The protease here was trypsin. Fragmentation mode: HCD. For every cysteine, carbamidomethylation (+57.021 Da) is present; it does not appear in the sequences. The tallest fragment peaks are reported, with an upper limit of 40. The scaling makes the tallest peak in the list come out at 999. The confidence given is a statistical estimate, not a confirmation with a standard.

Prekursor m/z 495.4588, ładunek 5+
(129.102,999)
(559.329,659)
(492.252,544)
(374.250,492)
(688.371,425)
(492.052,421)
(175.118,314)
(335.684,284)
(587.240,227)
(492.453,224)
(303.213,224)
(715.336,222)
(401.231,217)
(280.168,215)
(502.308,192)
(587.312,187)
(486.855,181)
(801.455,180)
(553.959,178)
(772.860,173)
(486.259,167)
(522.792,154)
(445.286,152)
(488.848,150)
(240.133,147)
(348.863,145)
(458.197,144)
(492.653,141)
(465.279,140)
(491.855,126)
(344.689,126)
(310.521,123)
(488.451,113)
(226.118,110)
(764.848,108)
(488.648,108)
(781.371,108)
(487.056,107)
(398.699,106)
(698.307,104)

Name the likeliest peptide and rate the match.
* [Carbamyl]-EREEKVKETQEDKLEGGAAKR	99%

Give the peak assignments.
175.118 y1
303.213 y2
374.250 y3
445.286 y4
502.308 y5
559.329 y6
280.168 y6²⁺
688.371 y7
344.689 y7²⁺
801.455 y8
401.231 y8²⁺
465.279 y9²⁺
310.521 y9³⁺
522.792 y10²⁺
348.863 y10³⁺
587.312 y11²⁺
553.959 y15³⁺
458.197 b3
587.240 b4
715.336 b5
772.860 b12²⁺
335.684 y7-H2O²⁺
698.307 b5-NH3
398.699 b6-H2O²⁺
491.855 prec-H2O⁵⁺
492.052 prec-NH3⁵⁺
492.252 prec-NH3⁵⁺ 13C
492.453 prec-NH3⁵⁺ 13C2
492.653 prec-NH3⁵⁺ 13C3

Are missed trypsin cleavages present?
5, on the C-terminal side of R2, K5, K7, K13 and K20.